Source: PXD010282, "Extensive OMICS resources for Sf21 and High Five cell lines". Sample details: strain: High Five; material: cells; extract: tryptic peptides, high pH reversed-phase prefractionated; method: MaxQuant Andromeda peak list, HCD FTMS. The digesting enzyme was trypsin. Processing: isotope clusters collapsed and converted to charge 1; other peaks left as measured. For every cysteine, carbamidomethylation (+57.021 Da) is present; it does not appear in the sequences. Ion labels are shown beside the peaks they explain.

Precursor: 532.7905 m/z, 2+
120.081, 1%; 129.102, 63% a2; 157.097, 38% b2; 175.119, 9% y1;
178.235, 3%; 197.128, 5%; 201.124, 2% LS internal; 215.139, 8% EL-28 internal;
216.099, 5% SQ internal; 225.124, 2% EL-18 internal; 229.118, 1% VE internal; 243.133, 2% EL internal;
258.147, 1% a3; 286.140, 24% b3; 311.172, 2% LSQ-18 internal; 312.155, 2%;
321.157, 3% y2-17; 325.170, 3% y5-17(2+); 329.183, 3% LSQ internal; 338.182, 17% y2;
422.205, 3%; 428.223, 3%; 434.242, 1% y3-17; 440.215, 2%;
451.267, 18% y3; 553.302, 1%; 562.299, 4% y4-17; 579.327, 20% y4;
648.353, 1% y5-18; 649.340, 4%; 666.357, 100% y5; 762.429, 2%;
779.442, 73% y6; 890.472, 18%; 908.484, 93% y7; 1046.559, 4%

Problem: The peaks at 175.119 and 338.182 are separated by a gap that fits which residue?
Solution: The spacing of 163.063 matches tyrosine (Y), whose residue mass is 163.063.

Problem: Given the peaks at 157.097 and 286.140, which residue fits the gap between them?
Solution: Delta = 129.043; match: glutamate (E) (residue mass 129.043).

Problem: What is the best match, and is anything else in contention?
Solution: GVELSQLYR
Chance of being right: 99%